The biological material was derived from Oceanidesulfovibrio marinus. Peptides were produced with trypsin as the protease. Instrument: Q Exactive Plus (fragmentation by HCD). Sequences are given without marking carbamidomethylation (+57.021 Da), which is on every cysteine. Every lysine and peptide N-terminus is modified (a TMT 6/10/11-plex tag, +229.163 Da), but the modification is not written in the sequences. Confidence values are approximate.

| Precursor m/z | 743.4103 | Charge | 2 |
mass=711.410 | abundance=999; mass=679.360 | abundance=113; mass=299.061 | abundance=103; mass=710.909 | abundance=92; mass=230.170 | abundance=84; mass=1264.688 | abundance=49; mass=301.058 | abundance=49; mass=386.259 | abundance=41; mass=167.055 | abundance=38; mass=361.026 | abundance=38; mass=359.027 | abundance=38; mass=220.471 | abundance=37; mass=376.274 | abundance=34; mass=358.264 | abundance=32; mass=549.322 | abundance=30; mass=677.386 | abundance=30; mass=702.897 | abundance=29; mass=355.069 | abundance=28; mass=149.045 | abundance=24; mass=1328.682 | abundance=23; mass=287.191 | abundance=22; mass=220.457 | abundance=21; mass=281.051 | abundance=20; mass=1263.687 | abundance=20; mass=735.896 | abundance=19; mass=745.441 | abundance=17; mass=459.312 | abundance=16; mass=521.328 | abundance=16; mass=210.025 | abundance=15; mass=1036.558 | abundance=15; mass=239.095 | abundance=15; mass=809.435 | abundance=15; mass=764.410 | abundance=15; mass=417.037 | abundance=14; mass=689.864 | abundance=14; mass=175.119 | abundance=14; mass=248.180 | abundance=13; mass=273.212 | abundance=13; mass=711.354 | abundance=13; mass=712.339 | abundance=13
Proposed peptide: GVYQSQAM[+15.9949]K - fair
Measured neutral mass: 1484.806 Da
Peaks accounted for: 230.170: whole tag, 287.191: b1, 358.264: a2, 376.274: y1, 386.259: b2, 459.312: y2-CH4SO, 521.328: a3, 549.322: b3, 677.386: b4, 711.410: parent-CH4SO^2, 745.441: y5-CH4SO, 764.410: b5, 809.435: y5, 1036.558: y7-CH4SO